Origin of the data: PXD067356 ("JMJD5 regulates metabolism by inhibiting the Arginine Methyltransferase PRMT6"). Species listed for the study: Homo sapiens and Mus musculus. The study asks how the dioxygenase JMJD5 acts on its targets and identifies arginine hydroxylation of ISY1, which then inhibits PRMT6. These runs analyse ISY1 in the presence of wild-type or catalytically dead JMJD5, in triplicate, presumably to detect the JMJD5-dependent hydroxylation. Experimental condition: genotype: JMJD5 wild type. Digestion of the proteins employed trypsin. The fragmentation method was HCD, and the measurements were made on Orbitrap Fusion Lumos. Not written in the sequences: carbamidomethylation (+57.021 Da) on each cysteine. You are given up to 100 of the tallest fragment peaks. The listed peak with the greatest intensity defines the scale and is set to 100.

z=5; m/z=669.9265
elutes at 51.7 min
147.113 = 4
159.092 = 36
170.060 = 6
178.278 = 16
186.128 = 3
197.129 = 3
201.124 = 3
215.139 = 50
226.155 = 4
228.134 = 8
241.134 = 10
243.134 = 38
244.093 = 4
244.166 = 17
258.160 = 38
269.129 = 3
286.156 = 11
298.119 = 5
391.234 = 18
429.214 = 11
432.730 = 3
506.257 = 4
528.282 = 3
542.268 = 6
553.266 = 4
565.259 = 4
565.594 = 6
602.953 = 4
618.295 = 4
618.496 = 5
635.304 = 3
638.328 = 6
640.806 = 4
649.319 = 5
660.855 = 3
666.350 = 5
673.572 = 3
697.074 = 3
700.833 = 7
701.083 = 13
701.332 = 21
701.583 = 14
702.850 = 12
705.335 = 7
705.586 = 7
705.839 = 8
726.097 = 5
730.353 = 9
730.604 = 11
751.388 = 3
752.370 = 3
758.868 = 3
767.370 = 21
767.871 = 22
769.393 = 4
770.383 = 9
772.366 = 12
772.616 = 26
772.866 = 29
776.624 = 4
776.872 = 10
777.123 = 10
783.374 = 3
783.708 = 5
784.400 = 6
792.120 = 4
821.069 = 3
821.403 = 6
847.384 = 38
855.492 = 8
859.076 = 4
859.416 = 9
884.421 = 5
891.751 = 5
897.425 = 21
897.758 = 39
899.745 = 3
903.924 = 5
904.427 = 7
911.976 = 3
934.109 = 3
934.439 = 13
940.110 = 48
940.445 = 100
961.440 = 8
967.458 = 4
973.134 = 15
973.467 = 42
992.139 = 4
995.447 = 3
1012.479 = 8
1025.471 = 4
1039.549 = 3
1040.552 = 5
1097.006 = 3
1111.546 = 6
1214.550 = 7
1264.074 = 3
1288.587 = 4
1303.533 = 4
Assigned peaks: 147.113 y(1) +K; 244.166 y(2) +P; 391.234 y(3) +F; 506.257 y(4) +D; 635.304 y(5) +E; 638.328 y(10)(2+); 702.850 y(11)(2+) +E; 767.370 y(12)(2+) +E; 847.384 y(13)(2+) +C; 565.259 y(13)(3+); 903.924 y(14)(2+) +L; 602.953 y(14)(3+); 961.440 y(15)(2+) +D; 1025.471 y(16)(2+) +Q; 783.374 y(19)(3+) +RAA; 821.069 y(20)(3+) +I; 859.076 y(21)(3+) +N; 897.425 y(22)(3+) +D; 940.110 y(23)(3+) +Q; 973.134 y(24)(3+) +V; 243.134 b(2) +LE; 429.214 b(3) +W; 528.282 b(4) +V; 770.383 b(13)(2+); 226.155 y(2)-H2O; 215.139 a(2); 159.092 imm. W; 565.594 y(13)(3+) 13C; 767.871 y(12)(2+) 13C; 783.708 y(19)(3+) 13C; 821.403 y(20)(3+) 13C; 859.416 y(21)(3+) 13C; 897.758 y(22)(3+) 13C; 904.427 y(14)(2+) 13C; 940.445 y(23)(3+) 13C; 973.467 y(24)(3+) 13C
Best match: LEWVQDNIRAAQDLCEEALRHYEDFPK
Estimated confidence: very strong
Also possible: none found
Theoretical neutral mass: 3344.5884 Da; Error: +2.3 ppm; Intensity explained: 58%; Cleavages seen: 19 of 26; Protein: Pre-mRNA-processing factor 6 (PRPF6, O94906); Species: Homo sapiens; Residues the ladder does not order: L1-E2, R9-A11, A18-Y22